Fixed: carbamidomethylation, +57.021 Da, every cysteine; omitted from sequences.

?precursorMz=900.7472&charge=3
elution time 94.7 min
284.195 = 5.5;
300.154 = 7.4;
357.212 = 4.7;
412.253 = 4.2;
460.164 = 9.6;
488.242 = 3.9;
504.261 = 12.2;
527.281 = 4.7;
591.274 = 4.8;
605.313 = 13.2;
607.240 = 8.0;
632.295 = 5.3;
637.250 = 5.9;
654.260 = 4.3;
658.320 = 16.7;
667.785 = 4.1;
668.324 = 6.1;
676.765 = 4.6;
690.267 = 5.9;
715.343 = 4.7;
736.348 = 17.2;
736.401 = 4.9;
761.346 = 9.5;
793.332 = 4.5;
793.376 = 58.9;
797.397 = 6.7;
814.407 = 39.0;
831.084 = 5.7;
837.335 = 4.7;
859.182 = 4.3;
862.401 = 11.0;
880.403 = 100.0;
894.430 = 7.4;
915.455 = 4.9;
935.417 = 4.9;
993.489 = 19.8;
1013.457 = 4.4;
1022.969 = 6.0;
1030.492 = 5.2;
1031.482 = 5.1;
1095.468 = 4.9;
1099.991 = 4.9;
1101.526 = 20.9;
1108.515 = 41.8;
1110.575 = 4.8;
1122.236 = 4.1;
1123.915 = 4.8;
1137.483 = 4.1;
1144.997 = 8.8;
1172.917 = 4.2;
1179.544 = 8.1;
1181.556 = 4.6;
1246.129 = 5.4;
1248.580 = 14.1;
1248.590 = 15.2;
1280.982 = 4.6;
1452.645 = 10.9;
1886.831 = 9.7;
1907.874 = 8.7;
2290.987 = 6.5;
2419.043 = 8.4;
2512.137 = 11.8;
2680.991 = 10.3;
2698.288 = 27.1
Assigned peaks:
504.261	y4
605.313	y5
736.348	y6
793.376	y7
880.403	y8
993.489	y9
1108.515	y10
1179.544	y11
1452.645	y14
1886.831	y18
1144.997	y22++
284.195	b3
412.253	b4
527.281	b5
658.320	b6
715.343	b7
814.407	b8
915.455	b9
1030.492	b10
1101.526	b11
1248.590	b12
1907.874	b19
357.212	y3-H2O
862.401	y8-H2O
488.242	y9-H2O++
935.417	y18-NH3++
2512.137	y24-H2O
1013.457	b10-NH3
300.154	ADL internal
Possible peptides:
1. GILQDMGVTDAFSDAADLSGMTEEVK, probability 99%
PTMs: none
Molecular formula: C113H182N28O44S2
Precursor mass error: -4.0 ppm
From protein: Alpha-1-antitrypsin homolog (LOC113063022, A0A6P6LYM8)
Order taken from the database: G1-L3, S13-A15, E23-K26

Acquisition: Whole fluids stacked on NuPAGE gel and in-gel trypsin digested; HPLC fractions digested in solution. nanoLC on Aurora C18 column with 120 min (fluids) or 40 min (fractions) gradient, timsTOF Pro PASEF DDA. Digestion was done with trypsin. Run on timsTOF Pro.